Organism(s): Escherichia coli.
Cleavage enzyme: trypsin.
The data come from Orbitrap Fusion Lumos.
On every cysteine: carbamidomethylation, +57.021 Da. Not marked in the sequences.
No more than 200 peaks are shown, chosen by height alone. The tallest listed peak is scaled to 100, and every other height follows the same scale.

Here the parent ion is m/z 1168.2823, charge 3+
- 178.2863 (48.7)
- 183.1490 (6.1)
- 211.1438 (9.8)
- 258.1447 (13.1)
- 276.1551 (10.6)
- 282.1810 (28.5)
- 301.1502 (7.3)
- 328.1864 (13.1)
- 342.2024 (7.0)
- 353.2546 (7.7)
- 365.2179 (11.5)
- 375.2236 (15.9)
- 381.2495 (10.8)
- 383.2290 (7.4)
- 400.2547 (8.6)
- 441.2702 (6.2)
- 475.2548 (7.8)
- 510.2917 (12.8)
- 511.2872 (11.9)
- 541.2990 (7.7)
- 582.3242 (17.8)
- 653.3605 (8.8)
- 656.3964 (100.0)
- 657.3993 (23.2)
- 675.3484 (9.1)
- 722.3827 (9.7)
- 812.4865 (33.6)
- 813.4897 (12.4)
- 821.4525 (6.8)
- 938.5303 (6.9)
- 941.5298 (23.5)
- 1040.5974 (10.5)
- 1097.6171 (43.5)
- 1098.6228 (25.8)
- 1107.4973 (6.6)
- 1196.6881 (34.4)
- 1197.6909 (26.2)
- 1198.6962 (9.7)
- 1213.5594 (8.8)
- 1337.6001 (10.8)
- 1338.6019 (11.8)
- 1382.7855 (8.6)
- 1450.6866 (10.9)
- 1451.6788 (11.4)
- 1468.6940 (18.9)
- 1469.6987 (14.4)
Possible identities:
1) VLDLFCGMGNFTLPLATQAASVVGVEGVPALVEK, 90%
Mods: only the fixed ones
Chemical formula: C158H256N38O47S2
Calculated monoisotopic mass: 3501.8251 Da
Error: -0.0 ppm
Source protein: 23S rRNA (uracil(1939)-C(5))-methyltransferase RlmD (rlmD, Q8XED8)
Species: Escherichia coli
Residues whose order the peaks leave open: V1-D3, F5-N10, F11-L13, P14-A20, S21-V22, G27-V28, P29-L31, E33-K34
Annotation: 183.1490 int. LP-CO, 211.1438 int. LP, 258.1447 y(2)-H2O, 276.1551 y(2), 282.1810 int. PLA, 301.1502 int. ATQ, 328.1864 b(3), 342.2024 int. LDL, 375.2236 y(3), 381.2495 int. VPAL, 383.2290 int. PLAT, 441.2702 b(4), 510.2917 int. PALVE, 511.2872 int. PLATQ, 582.3242 int. PLATQA, 656.3964 y(6), 657.3993 y(6) iso1, 812.4865 y(8), 813.4897 y(8) iso1, 941.5298 y(9), 1040.5974 y(10), 1097.6171 y(11), 1098.6228 y(11) iso1, 1107.4973 b(10), 1196.6881 y(12), 1197.6909 y(12) iso1, 1198.6962 y(12) iso2, 1337.6001 b(12)-H2O, 1338.6019 b(12)-H2O iso1, 1382.7855 y(14), 1450.6866 b(13)-H2O, 1451.6788 b(13)-NH3, 1468.6940 b(13), 1469.6987 b(13) iso1